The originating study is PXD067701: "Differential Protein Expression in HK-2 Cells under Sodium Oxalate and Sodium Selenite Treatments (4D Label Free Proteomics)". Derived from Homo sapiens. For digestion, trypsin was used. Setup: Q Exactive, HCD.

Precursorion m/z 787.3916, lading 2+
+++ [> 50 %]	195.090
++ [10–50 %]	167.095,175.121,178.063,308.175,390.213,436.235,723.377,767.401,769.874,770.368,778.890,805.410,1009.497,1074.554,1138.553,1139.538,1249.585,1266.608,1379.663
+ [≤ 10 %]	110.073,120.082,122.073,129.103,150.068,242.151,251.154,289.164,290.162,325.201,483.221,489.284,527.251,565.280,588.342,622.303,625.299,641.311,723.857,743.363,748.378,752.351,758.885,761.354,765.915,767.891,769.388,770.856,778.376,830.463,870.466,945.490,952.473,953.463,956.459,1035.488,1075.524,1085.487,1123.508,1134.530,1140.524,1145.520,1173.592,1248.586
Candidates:
1. GHLQEGFGC(cam)VVTNR, 0.99
Mods: carbamidomethylation on C9
Monoisotopic mass: 1572.7467 Da
Mass error: +13.9 ppm
Share of listed intensity explained: 67%
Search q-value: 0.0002
From protein: SERPINE1 mRNA-binding protein 1 (SERBP1, Q8NC51)
Species: Homo sapiens
Cleavage: one end was not made by the enzyme
Peak assignments:
- immonium H, 110.073
- immonium F, 120.082
- a2, 167.095
- y1, 175.121
- b2, 195.090
- internal-LQ, 242.151
- internal-HL, 251.154
- y2, 289.164
- b3-H2O, 290.162
- b3, 308.175
- y3, 390.213
- b4, 436.235
- y4, 489.284
- b5, 565.280
- y5, 588.342
- b6, 622.303
- y11-NH3++, 625.299
- y6, 748.378
- b7-NH3, 752.351
- y13++, 758.885
- precursor-H2O++, 778.376
- precursor-NH3++, 778.890
- y7, 805.410
- y8, 952.473
- y9, 1009.497
- b10, 1085.487
- y10, 1138.553
- y11-H2O, 1248.586
- y11-NH3, 1249.585
- y11, 1266.608
- y12, 1379.663